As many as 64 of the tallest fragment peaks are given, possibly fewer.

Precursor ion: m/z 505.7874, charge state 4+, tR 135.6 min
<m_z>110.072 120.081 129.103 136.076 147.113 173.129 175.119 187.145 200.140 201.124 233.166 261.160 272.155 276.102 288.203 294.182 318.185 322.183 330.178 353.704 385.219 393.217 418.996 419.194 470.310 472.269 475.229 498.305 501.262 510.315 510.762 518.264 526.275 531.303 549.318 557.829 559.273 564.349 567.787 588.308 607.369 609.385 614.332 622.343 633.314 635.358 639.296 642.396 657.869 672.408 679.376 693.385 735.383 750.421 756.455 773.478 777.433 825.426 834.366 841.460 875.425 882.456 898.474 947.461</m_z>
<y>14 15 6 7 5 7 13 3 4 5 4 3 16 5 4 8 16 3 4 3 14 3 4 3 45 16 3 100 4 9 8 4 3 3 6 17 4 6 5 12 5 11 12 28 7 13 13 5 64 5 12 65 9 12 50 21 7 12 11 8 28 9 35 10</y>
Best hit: RDLIHAAENNIFVVRPR
Assignment confidence: almost certain, 99%
Alternatives: none
PTMs: none
Chemical formula: C89H146N30O24
Error: +3.9 ppm
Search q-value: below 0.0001
Source protein: Transmembrane protein (BN1205_056640, V4ZDB4)
Residues: 269-285
Measured neutral mass: 2019.120 Da
What each peak is:
immonium H: 110.072
immonium F: 120.081
y1: 175.119
internal IF-28: 233.166
internal IF: 261.160
b5^2: 318.185
b6^2: 353.704
b3: 385.219
a4: 470.310
b4: 498.305
y4-17: 510.315
b9^2: 510.762
y9-17^2: 549.318
y9^2: 557.829
b10-17^2: 559.273
b10^2: 567.787
a5: 607.369
y5-17: 609.385
y10^2: 622.343
b5: 635.358
y11^2: 657.869
y12^2: 693.385
y6-17: 756.455
y6: 773.478
b7: 777.433

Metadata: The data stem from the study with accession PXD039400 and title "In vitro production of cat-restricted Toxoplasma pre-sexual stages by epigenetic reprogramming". The study's record names Homo sapiens and Toxoplasma gondii RH. Recorded for this sample: strain: RH AP2XII-1 mAID / AP2XI-2 mAID; material: infected human foreskin fibroblast cells; genotype: AP2XII-1 and AP2XI-2 conditional double knockdown (auxin-inducible degron); treatment: indole-3-acetic acid (AP2 depletion); time: 48 h; medium: DMEM with 10% fetal bovine serum. The digest was prepared with trypsin. The instrument used was Q Exactive HF.